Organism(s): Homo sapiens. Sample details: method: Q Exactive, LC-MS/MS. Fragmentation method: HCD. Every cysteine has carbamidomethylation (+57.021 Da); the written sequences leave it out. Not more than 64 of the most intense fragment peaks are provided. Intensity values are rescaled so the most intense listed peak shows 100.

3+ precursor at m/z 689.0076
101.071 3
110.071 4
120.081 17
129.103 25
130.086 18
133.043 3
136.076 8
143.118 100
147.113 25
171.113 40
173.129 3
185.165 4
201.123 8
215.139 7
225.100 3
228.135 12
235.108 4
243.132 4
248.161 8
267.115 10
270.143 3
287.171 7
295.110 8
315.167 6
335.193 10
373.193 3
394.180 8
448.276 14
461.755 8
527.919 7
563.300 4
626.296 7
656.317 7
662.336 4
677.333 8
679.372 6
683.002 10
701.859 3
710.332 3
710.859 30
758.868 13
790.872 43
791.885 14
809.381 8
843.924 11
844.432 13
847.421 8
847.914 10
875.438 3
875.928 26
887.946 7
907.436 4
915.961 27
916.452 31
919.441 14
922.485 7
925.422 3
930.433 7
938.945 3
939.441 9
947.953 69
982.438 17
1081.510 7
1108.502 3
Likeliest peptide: GLGSGICPNRETLM[Oxidation]DLSTK (99%)
Elemental formula: C84H145N25O31S2
Calculated monoisotopic mass: 2063.9980 Da
Error: +1.4 ppm
Share of listed intensity explained: 67%
Cleavages seen: 13 of 18
Organism: Homo sapiens
Measured neutral mass: 2064.001 Da
Order not fixed by the main ion series: G1-L2, N9-L13
Peaks accounted for:
y1-H2O 129.103
y1-NH3 130.086
imm C(cam) 133.043
a2 143.118
y1 147.113
b2 171.113
internal LS-CO 173.129
internal LS 201.123
internal TL 215.139
b3 228.135
y2 248.161
a4 287.171
b4 315.167
y3 335.193
y4 448.276
y5 563.300
y11++ 662.336
p-H2O+++ 683.002
y12-H2O++ 701.859
y6 710.332
y12++ 710.859
y13++ 790.872
b15++ 809.381
y15-CH4SO++ 843.924
y15-CH4SO++ 13C 844.432
y14++ 847.421
y15++ 875.928
y8-NH3 907.436
y16++ 919.441
y17-H2O++ 938.945
y17-NH3++ 939.441
y17++ 947.953